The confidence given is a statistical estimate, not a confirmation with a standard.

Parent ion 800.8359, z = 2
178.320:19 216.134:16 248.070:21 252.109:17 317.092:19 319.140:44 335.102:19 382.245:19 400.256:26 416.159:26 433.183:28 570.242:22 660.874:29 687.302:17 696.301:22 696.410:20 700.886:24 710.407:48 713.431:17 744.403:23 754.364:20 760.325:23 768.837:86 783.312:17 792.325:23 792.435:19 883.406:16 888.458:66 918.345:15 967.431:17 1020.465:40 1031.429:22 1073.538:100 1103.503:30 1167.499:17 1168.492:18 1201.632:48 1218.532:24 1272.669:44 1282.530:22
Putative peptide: SC[+57.0215]SVM[+15.9949]HEALHNHY (secure)
Mods: carbamidomethylation on C2 and oxidation on M5; Elemental formula: C66H97N21O22S2; Theoretical neutral mass: 1599.6558 Da; Share of listed intensity explained: 48%; Backbone bonds with an ion: 10 of 12; Precursor neutral mass: 1599.657 Da; Order not fixed by the main ion series: S1-C2, H12-Y13
Ions assigned: [(319.140, "y2 +HY"), (433.183, "y3 +N"), (570.242, "y4 +H"), (754.364, "y6 +AL"), (883.406, "y7 +E"), (1020.465, "y8 +H"), (1167.499, "y9 +M[+15.9949]"), (248.070, "b2 +SC[+57.0215]"), (335.102, "b3 +S"), (918.345, "b8"), (1031.429, "b9 +L"), (1168.492, "b10 +H"), (1282.530, "b11 +N"), (1103.503, "y9-CH4SO"), (317.092, "b3-H2O"), (416.159, "b4-H2O"), (783.312, "b7-CH4SO"), (967.431, "b9-CH4SO"), (1218.532, "b11-CH4SO"), (768.837, "precursor-CH4SO++"), (792.325, "precursor-NH3++")]

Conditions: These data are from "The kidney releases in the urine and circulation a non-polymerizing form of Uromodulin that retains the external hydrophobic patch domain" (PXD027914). Taxonomy: Homo sapiens. Sample details: method: Orbitrap Fusion Lumos, chymotrypsin digest, EThcD. The digestion used chymotrypsin. MS2 fragmentation method: HCD.